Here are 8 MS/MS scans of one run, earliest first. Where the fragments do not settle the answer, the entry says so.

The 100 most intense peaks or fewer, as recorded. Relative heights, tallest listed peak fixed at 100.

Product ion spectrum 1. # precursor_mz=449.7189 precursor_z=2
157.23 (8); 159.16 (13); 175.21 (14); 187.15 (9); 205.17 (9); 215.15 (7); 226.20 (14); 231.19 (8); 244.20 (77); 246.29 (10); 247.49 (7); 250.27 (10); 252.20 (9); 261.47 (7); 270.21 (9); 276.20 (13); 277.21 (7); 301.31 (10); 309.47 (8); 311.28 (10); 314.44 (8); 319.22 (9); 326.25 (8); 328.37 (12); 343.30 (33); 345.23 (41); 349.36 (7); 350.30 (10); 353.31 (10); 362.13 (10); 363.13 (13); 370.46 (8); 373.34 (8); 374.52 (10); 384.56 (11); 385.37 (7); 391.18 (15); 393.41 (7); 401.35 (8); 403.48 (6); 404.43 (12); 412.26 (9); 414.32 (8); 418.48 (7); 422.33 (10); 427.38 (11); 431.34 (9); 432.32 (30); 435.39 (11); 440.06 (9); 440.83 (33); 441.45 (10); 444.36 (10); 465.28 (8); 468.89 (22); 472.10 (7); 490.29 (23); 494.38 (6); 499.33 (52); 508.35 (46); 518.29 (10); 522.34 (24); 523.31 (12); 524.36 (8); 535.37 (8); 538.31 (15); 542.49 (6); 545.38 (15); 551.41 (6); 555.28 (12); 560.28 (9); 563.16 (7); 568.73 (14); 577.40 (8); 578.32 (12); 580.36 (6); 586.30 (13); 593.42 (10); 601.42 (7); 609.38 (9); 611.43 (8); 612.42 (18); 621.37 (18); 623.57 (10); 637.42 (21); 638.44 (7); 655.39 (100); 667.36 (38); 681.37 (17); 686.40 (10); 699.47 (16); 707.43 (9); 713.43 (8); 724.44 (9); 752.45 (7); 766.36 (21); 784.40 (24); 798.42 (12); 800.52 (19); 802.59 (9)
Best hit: unknown

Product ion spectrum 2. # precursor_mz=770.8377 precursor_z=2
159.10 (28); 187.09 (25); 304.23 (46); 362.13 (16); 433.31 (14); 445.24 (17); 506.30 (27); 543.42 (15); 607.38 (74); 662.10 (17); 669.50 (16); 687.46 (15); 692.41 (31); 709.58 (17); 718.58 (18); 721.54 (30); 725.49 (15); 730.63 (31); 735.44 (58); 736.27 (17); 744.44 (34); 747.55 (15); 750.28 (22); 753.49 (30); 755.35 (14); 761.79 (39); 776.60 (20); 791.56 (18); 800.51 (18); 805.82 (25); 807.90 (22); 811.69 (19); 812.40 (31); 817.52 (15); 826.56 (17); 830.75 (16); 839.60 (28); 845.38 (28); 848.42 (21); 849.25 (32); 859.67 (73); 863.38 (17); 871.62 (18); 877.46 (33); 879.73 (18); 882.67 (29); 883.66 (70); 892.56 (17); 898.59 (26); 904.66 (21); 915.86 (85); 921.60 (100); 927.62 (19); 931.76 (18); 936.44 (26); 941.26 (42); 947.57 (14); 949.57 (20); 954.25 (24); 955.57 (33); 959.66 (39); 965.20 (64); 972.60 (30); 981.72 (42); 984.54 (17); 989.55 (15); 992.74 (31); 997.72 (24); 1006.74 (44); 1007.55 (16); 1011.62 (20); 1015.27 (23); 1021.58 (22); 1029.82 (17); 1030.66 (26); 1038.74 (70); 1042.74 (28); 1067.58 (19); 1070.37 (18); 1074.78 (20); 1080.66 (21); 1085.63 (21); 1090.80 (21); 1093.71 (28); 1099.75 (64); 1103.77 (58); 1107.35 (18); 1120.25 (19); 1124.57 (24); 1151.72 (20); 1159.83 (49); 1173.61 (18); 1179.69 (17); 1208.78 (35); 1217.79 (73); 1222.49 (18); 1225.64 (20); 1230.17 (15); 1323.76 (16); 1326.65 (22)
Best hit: unassigned

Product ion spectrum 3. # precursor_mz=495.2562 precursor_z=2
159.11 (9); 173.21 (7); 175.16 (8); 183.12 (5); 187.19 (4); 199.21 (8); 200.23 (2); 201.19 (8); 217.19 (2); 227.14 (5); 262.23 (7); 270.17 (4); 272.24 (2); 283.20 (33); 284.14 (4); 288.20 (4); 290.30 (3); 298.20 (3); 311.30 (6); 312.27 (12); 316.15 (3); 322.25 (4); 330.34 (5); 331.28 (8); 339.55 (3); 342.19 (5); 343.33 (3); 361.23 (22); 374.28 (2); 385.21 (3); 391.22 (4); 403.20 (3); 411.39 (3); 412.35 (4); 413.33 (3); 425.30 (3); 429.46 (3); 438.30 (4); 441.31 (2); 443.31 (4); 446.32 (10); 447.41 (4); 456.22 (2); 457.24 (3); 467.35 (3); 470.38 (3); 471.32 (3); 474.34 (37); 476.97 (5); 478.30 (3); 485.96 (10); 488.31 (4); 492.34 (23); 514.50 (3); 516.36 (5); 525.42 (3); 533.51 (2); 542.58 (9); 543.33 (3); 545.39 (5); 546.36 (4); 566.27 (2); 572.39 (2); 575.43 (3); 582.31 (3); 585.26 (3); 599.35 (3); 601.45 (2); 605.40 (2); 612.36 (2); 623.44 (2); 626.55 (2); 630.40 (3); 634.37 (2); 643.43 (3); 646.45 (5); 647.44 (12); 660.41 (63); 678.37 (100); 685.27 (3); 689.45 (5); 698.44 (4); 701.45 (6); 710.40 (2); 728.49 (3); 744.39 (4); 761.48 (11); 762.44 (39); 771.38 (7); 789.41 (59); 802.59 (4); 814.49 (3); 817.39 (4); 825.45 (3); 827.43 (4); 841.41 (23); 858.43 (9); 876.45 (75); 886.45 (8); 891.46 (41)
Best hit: LSEWLADR
Match confidence: 98%
Precursor mass error: +0.1 ppm
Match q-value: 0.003
Assignments:
mz,ion
159.11,W immonium
173.21,a2
175.16,y1
183.12,b2-H2O
201.19,b2
312.27,b3-H2O
361.23,y3
457.24,y4-NH3
474.34,y4
516.36,b4
660.41,y5
771.38,y6-H2O
789.41,y6
858.43,y7-H2O
876.45,y7

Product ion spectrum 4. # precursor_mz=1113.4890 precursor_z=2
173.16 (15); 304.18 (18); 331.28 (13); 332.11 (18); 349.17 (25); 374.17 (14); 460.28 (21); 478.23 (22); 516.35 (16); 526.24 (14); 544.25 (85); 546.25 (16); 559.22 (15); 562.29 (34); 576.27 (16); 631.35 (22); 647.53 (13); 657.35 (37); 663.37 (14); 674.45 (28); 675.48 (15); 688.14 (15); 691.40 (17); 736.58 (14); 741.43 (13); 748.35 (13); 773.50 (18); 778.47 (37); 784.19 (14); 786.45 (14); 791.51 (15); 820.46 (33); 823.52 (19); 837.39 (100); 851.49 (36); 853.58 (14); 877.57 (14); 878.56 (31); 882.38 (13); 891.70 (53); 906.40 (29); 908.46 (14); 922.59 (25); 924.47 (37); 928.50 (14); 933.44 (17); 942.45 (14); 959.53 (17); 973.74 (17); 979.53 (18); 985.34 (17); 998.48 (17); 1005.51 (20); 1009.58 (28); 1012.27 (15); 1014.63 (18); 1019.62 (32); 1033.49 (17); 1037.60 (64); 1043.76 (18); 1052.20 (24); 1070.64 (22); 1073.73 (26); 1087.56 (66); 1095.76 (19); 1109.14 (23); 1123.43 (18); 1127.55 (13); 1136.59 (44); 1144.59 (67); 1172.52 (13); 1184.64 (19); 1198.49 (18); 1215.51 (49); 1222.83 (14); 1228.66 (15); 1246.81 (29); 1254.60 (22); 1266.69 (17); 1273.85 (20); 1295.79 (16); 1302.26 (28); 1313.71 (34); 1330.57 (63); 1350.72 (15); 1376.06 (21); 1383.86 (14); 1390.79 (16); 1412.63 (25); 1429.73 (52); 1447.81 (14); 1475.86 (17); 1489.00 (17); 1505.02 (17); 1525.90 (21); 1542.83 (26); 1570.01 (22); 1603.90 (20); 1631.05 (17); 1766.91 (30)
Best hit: unassigned

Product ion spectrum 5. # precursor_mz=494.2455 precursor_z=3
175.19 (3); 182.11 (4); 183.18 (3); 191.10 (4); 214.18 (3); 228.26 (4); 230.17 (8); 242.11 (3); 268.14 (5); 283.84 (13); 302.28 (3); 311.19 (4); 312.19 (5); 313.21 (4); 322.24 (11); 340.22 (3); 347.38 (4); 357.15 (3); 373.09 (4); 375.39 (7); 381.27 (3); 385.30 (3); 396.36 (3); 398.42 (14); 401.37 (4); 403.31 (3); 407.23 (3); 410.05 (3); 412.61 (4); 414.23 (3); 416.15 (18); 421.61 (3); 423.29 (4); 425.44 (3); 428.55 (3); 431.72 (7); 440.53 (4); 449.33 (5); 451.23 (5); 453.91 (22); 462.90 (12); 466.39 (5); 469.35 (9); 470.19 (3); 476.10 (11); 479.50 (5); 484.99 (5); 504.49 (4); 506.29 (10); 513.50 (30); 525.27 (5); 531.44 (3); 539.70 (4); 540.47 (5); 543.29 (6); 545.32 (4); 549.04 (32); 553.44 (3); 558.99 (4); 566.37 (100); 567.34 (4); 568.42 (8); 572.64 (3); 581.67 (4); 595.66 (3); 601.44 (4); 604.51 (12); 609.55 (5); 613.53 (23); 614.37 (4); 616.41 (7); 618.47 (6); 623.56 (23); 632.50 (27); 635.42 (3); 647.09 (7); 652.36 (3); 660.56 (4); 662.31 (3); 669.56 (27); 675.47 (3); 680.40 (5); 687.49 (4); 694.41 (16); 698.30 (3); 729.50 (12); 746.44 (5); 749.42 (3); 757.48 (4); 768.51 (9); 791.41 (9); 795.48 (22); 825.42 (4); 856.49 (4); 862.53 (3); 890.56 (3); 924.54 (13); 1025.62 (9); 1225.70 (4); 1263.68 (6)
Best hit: unassigned

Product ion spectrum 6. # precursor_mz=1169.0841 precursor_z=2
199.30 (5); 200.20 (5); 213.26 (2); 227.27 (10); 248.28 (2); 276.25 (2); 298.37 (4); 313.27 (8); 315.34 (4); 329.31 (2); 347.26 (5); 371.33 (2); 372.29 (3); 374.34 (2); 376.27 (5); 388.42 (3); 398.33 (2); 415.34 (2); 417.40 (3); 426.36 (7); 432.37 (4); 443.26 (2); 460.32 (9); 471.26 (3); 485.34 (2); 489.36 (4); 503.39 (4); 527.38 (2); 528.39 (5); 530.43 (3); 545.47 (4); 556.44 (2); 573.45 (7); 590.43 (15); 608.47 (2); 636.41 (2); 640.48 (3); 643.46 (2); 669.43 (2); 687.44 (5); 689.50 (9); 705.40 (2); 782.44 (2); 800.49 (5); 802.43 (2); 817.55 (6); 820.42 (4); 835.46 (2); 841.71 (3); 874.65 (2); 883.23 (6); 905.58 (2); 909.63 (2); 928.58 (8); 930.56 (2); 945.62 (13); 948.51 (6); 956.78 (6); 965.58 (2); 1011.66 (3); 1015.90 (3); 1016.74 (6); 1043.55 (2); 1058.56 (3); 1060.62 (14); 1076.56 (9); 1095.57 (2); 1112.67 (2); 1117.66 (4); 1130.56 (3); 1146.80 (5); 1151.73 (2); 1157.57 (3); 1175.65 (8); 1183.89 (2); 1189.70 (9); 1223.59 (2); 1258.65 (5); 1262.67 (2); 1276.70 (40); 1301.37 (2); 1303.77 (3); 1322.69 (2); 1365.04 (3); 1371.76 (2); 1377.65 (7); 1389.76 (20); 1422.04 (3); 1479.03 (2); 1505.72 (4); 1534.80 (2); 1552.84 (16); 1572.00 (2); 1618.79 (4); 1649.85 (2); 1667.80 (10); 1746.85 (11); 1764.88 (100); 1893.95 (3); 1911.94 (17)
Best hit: no peptide assigned

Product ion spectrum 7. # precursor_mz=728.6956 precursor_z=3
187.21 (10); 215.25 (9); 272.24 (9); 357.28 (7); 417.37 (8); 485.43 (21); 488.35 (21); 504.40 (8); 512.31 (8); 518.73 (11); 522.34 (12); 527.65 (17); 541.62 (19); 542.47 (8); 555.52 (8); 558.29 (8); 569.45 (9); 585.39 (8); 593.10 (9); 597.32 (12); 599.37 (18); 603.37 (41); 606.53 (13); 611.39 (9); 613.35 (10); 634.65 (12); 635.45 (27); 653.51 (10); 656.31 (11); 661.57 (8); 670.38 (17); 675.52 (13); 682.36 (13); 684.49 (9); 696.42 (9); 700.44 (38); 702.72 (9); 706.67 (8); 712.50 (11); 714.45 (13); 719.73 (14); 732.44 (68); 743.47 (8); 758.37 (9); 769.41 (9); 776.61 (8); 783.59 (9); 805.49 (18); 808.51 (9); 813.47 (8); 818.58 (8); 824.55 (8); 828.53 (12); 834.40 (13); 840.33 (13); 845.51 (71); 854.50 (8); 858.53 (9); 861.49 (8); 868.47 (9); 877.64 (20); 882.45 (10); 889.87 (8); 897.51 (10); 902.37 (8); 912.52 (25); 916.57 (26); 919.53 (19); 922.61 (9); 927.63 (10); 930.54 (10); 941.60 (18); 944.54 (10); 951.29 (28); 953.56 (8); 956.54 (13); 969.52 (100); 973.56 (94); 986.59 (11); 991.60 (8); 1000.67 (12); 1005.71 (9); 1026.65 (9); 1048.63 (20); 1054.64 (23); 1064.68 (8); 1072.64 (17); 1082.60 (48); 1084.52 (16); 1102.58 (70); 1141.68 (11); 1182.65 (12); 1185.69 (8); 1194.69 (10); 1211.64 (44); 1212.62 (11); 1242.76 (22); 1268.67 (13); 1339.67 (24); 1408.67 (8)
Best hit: not identified

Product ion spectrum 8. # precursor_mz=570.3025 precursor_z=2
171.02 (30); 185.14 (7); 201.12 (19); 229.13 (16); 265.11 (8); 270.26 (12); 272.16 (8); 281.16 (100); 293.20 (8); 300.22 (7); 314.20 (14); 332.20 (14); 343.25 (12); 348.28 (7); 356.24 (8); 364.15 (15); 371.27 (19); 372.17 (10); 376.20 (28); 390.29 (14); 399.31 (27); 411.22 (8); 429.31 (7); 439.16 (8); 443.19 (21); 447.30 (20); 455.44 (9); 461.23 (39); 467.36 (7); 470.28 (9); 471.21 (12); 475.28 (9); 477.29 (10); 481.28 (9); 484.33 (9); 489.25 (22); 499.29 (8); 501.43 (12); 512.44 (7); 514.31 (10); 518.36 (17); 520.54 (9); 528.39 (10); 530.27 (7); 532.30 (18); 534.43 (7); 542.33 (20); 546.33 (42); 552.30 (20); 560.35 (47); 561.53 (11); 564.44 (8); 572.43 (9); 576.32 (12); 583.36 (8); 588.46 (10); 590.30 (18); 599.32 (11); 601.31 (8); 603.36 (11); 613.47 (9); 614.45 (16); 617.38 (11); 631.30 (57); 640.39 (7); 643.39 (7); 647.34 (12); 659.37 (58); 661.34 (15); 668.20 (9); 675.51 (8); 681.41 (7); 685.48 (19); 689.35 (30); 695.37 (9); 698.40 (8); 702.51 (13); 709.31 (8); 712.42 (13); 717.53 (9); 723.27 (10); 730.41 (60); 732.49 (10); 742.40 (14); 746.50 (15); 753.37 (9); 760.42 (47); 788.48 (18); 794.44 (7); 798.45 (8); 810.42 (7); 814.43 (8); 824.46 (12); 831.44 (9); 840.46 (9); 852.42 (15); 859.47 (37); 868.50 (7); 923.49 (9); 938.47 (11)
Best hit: AVVEFLAEYV
Match confidence: 85%
Precursor mass error: -0.5 ppm
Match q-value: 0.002
Assignments:
mz,ion
171.02,b2
270.26,b3
281.16,y2
371.27,a4
399.31,b4
481.28,y4
546.33,b5
576.32,y5-H2O
659.37,b6
712.42,b7-H2O
730.41,b7
852.42,y7-H2O
859.47,b8

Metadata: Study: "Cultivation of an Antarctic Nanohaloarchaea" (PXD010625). Sample details: run type: fraction series; organism: Candidatus Nanohaloarchaeum antarcticus with Halorubrum lacusprofundi (enrichment co-culture); material: cells (whole cell protein extract); extract: SDS-PAGE gel slice, in-gel trypsin digest; fraction: gel slice 52-95 kDa. The protein sample was treated with trypsin for digestion. The instrument was Orbitrap Fusion Lumos. Fragment m/z values are accurate only to about 0.5.